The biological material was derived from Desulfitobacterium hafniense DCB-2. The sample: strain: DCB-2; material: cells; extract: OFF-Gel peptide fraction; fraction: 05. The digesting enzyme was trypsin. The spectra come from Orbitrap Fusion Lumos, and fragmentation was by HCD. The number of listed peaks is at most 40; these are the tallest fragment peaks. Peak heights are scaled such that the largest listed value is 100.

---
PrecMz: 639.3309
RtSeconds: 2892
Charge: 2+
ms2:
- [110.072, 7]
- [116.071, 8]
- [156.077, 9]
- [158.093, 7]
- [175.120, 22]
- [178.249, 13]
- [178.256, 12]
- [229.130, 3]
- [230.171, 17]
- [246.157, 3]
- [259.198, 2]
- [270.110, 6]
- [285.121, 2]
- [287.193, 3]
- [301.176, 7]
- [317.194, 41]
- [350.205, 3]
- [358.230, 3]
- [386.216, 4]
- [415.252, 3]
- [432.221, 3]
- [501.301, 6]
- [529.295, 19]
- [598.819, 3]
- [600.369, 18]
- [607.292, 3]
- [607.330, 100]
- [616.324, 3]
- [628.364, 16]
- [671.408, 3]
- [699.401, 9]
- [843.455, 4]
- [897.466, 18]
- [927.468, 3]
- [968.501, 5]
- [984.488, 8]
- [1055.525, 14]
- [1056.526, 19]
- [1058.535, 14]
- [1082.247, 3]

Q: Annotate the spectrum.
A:
175.120: y1 +R
246.157: y2 +A
317.194: y3 +A
432.221: y4 +D
287.193: b1 +(+229.16)-G
358.230: b2 +A
415.252: b3 +G
529.295: b4 +N
628.364: b5 +V
699.401: b6 +A
158.093: y1-17
229.130: y2-17
927.468: y10-64
897.466: b8-64
968.501: b9-64
259.198: a1
501.301: a4
600.369: a5
671.408: a6
607.330: parent-64(2+)
230.171: intact tag

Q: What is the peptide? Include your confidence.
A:
#1 (+229.16)-GAGNVAM(+15.99)DAAR: 99%

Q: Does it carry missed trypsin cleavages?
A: No missed sites.

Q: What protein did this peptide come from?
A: Glutamate synthase (NADPH), homotetrameric (Dhaf_3501, B8FQ58), residues 286 to 296 (shared; other genes: 1).

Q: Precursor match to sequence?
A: The calculated m/z equals 639.3271; accordingly, the error equals +5.9 ppm.